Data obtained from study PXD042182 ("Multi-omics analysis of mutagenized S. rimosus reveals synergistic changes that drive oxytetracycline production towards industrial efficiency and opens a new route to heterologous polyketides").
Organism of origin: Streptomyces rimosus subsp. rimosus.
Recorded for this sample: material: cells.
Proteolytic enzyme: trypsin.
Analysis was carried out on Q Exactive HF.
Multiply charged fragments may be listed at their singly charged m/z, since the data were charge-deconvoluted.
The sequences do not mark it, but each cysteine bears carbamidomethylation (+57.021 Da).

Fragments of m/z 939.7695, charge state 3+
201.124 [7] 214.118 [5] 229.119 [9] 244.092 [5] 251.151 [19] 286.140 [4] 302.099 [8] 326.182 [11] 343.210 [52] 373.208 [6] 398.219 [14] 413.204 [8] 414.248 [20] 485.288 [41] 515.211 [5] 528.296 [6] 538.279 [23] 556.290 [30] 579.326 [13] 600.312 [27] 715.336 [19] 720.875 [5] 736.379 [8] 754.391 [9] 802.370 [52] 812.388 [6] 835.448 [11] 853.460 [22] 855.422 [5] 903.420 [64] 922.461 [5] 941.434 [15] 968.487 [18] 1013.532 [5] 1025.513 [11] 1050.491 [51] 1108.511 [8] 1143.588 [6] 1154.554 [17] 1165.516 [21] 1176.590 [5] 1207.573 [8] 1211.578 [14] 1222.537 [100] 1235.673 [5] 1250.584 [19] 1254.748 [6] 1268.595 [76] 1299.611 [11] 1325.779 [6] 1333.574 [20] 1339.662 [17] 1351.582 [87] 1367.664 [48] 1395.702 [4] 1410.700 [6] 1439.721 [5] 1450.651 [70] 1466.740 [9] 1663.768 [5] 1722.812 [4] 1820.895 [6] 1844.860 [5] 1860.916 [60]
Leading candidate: LHFSAPTVDGEGGVVEGDFTSDDAAPAR (99%)
Precursor mass error: -0.8 ppm; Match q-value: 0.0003; Source protein: Protein translocase subunit SecA (secA, A0ABY3Z7G9); Position in protein: 891-918; Protein's organism: Streptomyces rimosus
Fragment ions: 201.124 int(TV), 214.118 int(GGV), 229.119 int(VE), 244.092 int(GEG), 251.151 b2, 286.140 int(VEG), 302.099 int(DGE), 326.182 y3-NH3, 343.210 y3, 398.219 b3, 413.204 int(PTVD), 414.248 y4, 485.288 y5, 528.296 a5, 538.279 b5-H2O, 556.290 b5, 600.312 y6, 715.336 y7, 736.379 b7-H2O, 754.391 b7, 802.370 y8, 835.448 b8-H2O, 853.460 b8, 903.420 y9, 968.487 b9, 1025.513 b10, 1050.491 y10, 1154.554 b11, 1165.516 y11, 1211.578 b12, 1222.537 y12, 1250.584 b13-H2O, 1268.595 b13, 1333.574 y13-H2O, 1339.662 a14, 1351.582 y13, 1367.664 b14, 1450.651 y14, 1466.740 b15, 1663.768 y17